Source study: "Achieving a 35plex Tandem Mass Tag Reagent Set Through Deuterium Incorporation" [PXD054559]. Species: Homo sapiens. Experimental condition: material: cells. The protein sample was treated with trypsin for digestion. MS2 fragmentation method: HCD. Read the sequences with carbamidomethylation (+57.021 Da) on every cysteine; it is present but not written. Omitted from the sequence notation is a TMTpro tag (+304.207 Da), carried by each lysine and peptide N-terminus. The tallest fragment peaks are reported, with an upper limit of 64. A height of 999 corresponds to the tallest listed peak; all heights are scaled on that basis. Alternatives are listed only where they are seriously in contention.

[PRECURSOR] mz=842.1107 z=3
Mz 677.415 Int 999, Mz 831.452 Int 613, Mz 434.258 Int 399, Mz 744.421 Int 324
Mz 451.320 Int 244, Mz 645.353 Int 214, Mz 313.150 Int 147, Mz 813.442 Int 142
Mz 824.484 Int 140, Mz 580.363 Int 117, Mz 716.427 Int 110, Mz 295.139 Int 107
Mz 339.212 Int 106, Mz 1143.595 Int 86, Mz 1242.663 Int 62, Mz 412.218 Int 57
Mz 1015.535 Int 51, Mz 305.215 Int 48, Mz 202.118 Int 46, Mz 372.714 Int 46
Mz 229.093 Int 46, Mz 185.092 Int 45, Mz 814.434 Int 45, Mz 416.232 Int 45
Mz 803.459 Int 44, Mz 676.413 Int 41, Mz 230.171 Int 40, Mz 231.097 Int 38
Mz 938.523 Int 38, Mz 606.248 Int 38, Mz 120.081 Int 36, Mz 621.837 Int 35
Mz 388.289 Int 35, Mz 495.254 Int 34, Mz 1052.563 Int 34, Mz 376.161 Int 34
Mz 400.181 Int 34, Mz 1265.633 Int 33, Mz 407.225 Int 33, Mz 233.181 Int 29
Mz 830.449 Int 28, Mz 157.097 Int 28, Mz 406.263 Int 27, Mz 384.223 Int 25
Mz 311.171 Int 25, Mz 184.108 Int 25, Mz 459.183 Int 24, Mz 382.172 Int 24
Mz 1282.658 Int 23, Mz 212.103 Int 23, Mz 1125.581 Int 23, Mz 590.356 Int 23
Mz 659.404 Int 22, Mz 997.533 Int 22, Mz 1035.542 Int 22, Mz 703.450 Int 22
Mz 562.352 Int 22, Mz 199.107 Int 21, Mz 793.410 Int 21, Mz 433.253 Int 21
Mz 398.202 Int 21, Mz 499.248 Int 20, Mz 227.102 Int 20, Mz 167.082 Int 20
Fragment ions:
- imm. F, 120.08
- SP-CO internal, 157.10
- SP-H2O internal, 167.08
- PN-CO internal, 184.11
- SP internal, 185.09
- PE-CO internal, 199.11
- PN internal, 212.10
- PE internal, 227.10
- NN internal, 229.09
- TE internal, 231.10
- PSQ-H2O internal, 295.14
- whole tag, 305.22
- PNV internal, 311.17
- PSQ internal, 313.15
- y_3^2, 339.21
- NNF internal, 376.16
- PNVS internal, 398.20
- SPSQ internal, 400.18
- a_1, 406.26
- PSQV internal, 412.22
- b_1, 434.26
- y_1, 451.32
- TENN internal, 459.18
- PNVSP internal, 495.25
- y_2-H2O, 562.35
- y_2, 580.36
- b_3, 645.35
- y_3-H2O, 659.40
- y_3, 677.42
- a_4, 716.43
- b_4, 744.42
- a_5, 803.46
- b_5-H2O, 813.44
- b_5-NH3, 814.43
- y_4, 824.48
- b_5, 831.45
- y_5, 938.52
- b_7-H2O, 997.53
- b_7, 1015.54
- y_6-NH3, 1035.54
- y_6, 1052.56
- b_8-H2O, 1125.58
- b_8, 1143.60
- b_9, 1242.66
- y_8-NH3, 1265.63
- y_8, 1282.66
Best match: EPNVSPSQVTENNFPEK, 0.99
Modifications: only the fixed ones
Mass error: +0.0 ppm
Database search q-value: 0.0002
Protein: OTU domain-containing protein 4 (OTUD4, Q01804)
Taxon: Homo sapiens
Order not shown by the fragments: P2-N3, P6-S7, T10-E11